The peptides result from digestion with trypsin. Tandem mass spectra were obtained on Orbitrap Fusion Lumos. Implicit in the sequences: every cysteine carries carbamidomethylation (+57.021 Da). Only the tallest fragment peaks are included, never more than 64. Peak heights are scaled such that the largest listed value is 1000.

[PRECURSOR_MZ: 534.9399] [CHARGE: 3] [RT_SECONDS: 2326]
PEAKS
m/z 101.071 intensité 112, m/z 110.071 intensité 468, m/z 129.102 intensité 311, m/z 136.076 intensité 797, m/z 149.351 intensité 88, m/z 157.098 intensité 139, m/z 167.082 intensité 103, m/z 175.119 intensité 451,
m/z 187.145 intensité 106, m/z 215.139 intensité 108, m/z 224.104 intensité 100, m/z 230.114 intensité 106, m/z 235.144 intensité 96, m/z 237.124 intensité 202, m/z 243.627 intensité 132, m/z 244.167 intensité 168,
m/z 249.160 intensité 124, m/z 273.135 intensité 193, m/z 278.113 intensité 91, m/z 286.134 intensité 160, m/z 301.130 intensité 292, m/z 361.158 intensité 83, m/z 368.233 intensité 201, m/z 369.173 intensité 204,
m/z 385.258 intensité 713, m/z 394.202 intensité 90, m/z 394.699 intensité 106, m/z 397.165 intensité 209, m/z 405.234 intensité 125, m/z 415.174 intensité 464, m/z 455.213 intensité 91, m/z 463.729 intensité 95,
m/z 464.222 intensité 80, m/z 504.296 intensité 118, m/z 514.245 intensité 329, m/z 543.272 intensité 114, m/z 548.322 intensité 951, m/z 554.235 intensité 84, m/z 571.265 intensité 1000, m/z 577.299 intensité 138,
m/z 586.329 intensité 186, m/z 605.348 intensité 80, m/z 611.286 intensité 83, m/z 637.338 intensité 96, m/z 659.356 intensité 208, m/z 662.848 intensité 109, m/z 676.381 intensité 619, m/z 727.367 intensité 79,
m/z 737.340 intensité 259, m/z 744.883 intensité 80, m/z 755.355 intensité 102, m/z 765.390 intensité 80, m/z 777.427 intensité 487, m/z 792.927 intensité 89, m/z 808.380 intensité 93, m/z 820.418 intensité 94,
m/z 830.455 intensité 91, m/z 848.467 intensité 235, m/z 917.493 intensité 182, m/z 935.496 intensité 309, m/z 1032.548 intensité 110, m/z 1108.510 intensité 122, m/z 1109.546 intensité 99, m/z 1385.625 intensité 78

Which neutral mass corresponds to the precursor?
1601.798 Da, from (m/z − 1.00728) × 3.

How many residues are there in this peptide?
Peptide length = 14 residues.

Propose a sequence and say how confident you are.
{"HYNVGPSATQYPLR": "very strong, 99%"}

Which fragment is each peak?
175.12 = y1; 385.26 = y3; 548.32 = y4; 676.38 = y5; 777.43 = y6; 848.47 = y7; 935.50 = y8; 1032.55 = y9; 301.13 = b2; 415.17 = b3; 514.25 = b4; 571.27 = b5; 286.13 = b5²⁺; 755.36 = b7; 464.22 = b9²⁺; 368.23 = y3-NH3; 659.36 = y5-NH3; 830.46 = y7-H2O; 917.49 = y8-H2O; 397.17 = b3-H2O; 554.24 = b5-NH3; 737.34 = b7-H2O; 369.17 = b7-H2O²⁺; 808.38 = b8-H2O; 455.21 = b9-H2O²⁺; 273.14 = a2; 543.27 = a5; 129.10 = internal VG-CO; 157.10 = internal VG; 230.11 = internal TQ; 278.11 = internal YN; 101.07 = Imm-Q; 110.07 = Imm-H; 136.08 = Imm-Y